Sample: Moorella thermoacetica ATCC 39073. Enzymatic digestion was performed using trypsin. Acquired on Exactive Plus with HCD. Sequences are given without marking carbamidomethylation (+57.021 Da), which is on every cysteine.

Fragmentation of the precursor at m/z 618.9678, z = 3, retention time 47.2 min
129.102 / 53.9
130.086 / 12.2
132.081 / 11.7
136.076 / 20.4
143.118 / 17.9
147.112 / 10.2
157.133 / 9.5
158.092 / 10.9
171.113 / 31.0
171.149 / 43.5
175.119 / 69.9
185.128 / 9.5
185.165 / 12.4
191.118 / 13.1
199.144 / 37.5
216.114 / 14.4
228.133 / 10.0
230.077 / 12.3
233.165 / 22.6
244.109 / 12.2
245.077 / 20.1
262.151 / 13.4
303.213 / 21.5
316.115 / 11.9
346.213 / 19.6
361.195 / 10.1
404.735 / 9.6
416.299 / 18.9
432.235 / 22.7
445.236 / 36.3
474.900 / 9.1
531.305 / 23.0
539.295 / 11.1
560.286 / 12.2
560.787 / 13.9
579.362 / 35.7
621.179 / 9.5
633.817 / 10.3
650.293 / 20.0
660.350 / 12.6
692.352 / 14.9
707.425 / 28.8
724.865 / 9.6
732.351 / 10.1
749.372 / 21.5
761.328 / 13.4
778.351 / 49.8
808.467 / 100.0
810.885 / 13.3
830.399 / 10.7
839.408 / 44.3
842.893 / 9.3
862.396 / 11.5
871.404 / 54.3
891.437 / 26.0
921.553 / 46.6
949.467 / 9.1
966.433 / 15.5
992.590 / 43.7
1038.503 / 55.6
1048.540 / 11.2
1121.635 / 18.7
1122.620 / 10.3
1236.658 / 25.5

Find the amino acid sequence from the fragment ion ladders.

The precursor's neutral mass is 1853.882 Da, given m/z 618.9678 and charge 3+.

y ions: C-terminus first, starting mass water plus a proton (19.018):
y1 175.119: +156.101 = R
y2 303.213: +128.094 = K
y3 416.299: +113.086 = L/I
y4 579.362: +163.063 = Y
y5 707.425: +128.063 = Q
y6 808.467: +101.042 = T
y7 921.553: +113.086 = L/I
y8 992.590: +71.037 = A
y9 1121.635: +129.045 = E
y10 1236.658: +115.023 = D
From: last y ion; to: whole peptide (MH+); difference: 618.23 = residues not identified by this step

b series, N-terminal residue first, counted from a proton (1.007):
b2 171.113: +170.106 = a mass that would fit A + V, or G + L/I
b3 228.133: +57.020 = G

b 228.133 plus y 1236.658 differs from the neutral mass plus two protons by 391.11 = residues not identified by this step

These steps get as far as (170.106 Da)G(391.11 Da)DEALTQYLKR, leaving the gaps open. L stands for leucine or isoleucine, which have the same mass.

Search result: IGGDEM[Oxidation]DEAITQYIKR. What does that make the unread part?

Gap 170.106 -> IG (170.106)
Gap 391.11 -> DEM[Oxidation] (391.105)
Calculated mass 1853.883 Da; observed 1853.882 Da.

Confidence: very strong, 99%
Ions assigned:
175.12  y(1)
303.21  y(2)
416.30  y(3)
579.36  y(4)
707.43  y(5)
808.47  y(6)
404.74  y(6)++
921.55  y(7)
992.59  y(8)
1121.64  y(9)
1236.66  y(10)
692.35  y(11)++
842.89  y(14)++
871.40  y(15)++
171.11  b(2)
228.13  b(3)
158.09  y(1)-NH3
660.35  y(11)-CH4SO++
839.41  y(15)-CH4SO++
862.40  y(15)-H2O++
143.12  a(2)
157.13  int AI-CO
185.13  int AI
230.08  int GGD
245.08  int DE
316.12  int DEA
136.08  imm. Y